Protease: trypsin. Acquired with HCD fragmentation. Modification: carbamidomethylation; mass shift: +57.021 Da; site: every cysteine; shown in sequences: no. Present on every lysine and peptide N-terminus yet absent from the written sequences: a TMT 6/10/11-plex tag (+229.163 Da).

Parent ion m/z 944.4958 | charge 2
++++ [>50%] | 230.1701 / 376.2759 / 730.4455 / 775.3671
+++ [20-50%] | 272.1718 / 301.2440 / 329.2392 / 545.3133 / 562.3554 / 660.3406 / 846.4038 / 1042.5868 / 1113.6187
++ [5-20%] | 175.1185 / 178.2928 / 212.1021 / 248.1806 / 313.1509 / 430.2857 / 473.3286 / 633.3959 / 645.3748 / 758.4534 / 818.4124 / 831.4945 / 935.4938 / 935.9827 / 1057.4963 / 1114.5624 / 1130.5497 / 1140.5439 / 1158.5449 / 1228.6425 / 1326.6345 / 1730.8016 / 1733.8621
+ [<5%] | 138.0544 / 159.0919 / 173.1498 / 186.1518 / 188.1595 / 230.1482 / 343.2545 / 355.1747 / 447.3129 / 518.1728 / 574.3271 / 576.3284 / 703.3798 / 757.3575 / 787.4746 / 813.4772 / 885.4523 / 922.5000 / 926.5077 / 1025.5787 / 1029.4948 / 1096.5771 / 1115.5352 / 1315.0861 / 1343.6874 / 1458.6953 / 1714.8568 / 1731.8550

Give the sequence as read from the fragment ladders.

Precursor: m/z 944.4958; charge: 2+; neutral mass: 1886.977 Da.

y ions in order from the C-terminus, measured from water plus a proton (19.018):
y1 376.2759: +357.2581 = K(+229.16)
y2 562.3554: +186.0795 = W
y3 633.3959: +71.0405 = A
y4 730.4455: +97.0496 = P
y5 831.4945: +101.0490 = T
y7 1042.5868: +211.0923 = perhaps N + P (order unknown)
y8 1113.6187: +71.0319 = A
y9 1228.6425: +115.0238 = D
y10 1343.6874: +115.0449 = D
y11 1458.6953: +115.0079 = D
Gap between the last y ion and the whole peptide (MH+): 429.29 = perhaps L/I + S, or T + V, after taking off the terminal +229.16 (order unknown)

Start at 1.007 (a proton) and follow the b series from the N-terminus:
b1 329.2392: +328.2319 = V with the terminal +229.16
b2 430.2857: +101.0465 = T
b3 545.3133: +115.0276 = D
b4 660.3406: +115.0273 = D
b5 775.3671: +115.0265 = D
b6 846.4038: +71.0367 = A
b8 1057.4963: +211.0925 = perhaps N + P (order unknown)
b9 1158.5449: +101.0486 = T
b11 1326.6345: +168.0896 = perhaps A + P (order unknown)
MH+ - H2O - last b ion: 543.34 = perhaps K(+229.16) + W (order unknown)

From these steps alone: VTDDDA<gap 211.0925>TPAWK.

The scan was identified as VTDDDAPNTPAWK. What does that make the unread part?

211.0925 = PN (calculated 211.096)
The whole peptide comes to 1886.978 Da, against 1886.977 measured.

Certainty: confident
Peak identities: 159.0919 -> imm. W, 212.1021 -> internal-PN, 230.1701 -> tag ion, 301.2440 -> a1, 313.1509 -> internal-PNT, 329.2392 -> b1, 355.1747 -> internal-PAW, 376.2759 -> y1, 430.2857 -> b2, 545.3133 -> b3, 562.3554 -> y2, 633.3959 -> y3, 660.3406 -> b4, 730.4455 -> y4, 757.3575 -> b5-H2O, 775.3671 -> b5, 813.4772 -> y5-H2O, 818.4124 -> a6, 831.4945 -> y5, 846.4038 -> b6, 935.4938 -> precursor-H2O^2, 935.9827 -> precursor-NH3^2, 1042.5868 -> y7, 1057.4963 -> b8, 1113.6187 -> y8, 1130.5497 -> a9, 1140.5439 -> b9-H2O, 1158.5449 -> b9, 1228.6425 -> y9, 1326.6345 -> b11, 1343.6874 -> y10, 1458.6953 -> y11